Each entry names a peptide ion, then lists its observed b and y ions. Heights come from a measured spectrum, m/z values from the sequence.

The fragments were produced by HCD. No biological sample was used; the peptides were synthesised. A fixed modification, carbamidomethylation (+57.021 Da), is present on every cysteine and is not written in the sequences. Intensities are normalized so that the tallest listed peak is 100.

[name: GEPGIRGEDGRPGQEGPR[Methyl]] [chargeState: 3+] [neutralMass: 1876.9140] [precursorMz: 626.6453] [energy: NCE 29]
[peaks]
• 187.071[2] "b2"
• 189.135[2] "y1"
• 343.209[8] "y3"
• 377.696[4] "y7²⁺"
• 484.257[100] "y9²⁺"
• 541.771[5] "y10²⁺"
• 562.776[12] "b11²⁺"
• 634.803[3] "y12²⁺"
• 754.384[12] "y7"
• 768.363[10] "b15²⁺"
• 796.395[3] "b8"
• 796.874[2] "b16²⁺"
• 845.401[2] "b17²⁺"
• 911.422[38] "b9"

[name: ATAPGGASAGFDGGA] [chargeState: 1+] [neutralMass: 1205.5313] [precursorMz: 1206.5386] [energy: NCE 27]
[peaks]
• 466.193[4] "y5"
• 523.215[4] "y6"
• 526.262[6] "b7"
• 594.252[9] "y7"
• 613.294[9] "b8"
• 681.284[14] "y8"
• 684.331[9] "b9"
• 741.353[5] "b10"
• 809.342[4] "y10"
• 888.421[5] "b11"
• 963.417[100] "y12"
• 1034.454[19] "y13"

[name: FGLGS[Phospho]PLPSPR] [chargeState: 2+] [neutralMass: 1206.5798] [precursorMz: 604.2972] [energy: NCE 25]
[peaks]
• 175.119[3] "y1"
• 205.097[18] "b2"
• 272.172[15] "y2"
• 318.181[14] "b3"
• 333.700[2] "y6²⁺"
• 359.204[8] "y3"
• 375.203[6] "b4"
• 456.257[89] "y4"
• 502.252[28] "y9²⁺"
• 530.763[23] "y10²⁺"
• 542.201[4] "b5"
• 569.341[6] "y5"
• 666.393[100] "y6"
• 752.338[10] "b7"
• 833.392[13] "y7"
• 890.413[48] "y8"
• 936.423[4] "b9"
• 1003.497[7] "y9"
• 1060.519[8] "y10"

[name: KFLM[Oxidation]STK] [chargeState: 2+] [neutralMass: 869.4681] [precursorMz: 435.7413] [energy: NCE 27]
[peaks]
• 147.113[17] "y1"
• 248.160[5] "y2"
• 276.171[6] "b2"
• 335.193[9] "y3"
• 371.694[2] "y6²⁺"
• 389.255[3] "b3"
• 482.228[12] "y4"
• 536.290[2] "b4"
• 595.312[56] "y5"
• 623.322[2] "b5"
• 724.370[10] "b6"
• 742.380[100] "y6"

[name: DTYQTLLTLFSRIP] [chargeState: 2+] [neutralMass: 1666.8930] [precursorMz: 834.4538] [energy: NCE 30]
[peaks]
• 116.071[2] "y1"
• 217.082[17] "b2"
• 380.145[12] "b3"
• 508.204[17] "b4"
• 609.251[29] "b5"
• 619.356[4] "y5"
• 722.336[19] "b6"
• 833.488[100] "y7"
• 835.420[17] "b7"
• 946.572[100] "y8"
• 1059.656[46] "y9"
• 1160.704[51] "y10"
• 1288.762[12] "y11"